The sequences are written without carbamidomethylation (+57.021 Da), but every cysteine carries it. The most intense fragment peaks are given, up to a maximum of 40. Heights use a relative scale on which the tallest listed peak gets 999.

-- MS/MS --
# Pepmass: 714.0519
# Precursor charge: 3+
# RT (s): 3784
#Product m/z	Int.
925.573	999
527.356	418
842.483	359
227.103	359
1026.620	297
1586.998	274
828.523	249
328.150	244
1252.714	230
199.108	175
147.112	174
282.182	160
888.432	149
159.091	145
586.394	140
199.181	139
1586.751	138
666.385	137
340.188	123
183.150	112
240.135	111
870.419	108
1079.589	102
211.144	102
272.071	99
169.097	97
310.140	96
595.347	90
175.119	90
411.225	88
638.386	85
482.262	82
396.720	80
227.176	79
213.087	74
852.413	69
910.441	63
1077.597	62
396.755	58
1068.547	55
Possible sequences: {"EKSEAELTPETPLEAALALK": 0.90}
Mods: none
Calculated monoisotopic mass: 2139.1311 Da
Precursor error: +1.3 ppm
Intensity explained: 57%
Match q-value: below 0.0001
Protein: Putative heat shock protein 70 (Hsp70)-interacting protein (G4VMR7)
Taxon: Schistosoma mansoni
Ion assignments: 147.112 y1, 183.150 internal PL-CO, 199.108 internal TP, 211.144 internal PL, 227.103 internal PE, 240.135 b2-H2O, 328.150 b3-NH3, 340.188 internal PLE, 411.225 internal PLEA, 482.262 internal PLEAA, 586.394 y6, 595.347 internal PLEAAL, 828.523 y8, 870.419 b8-H2O, 888.432 b8, 925.573 y9, 1026.620 y10, 1252.714 y12

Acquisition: Sampled organism(s): Schistosoma mansoni. Sample details: material: esophageal fragment; time: adult, 45 days after mouse infection. Enzyme used for proteolysis: trypsin.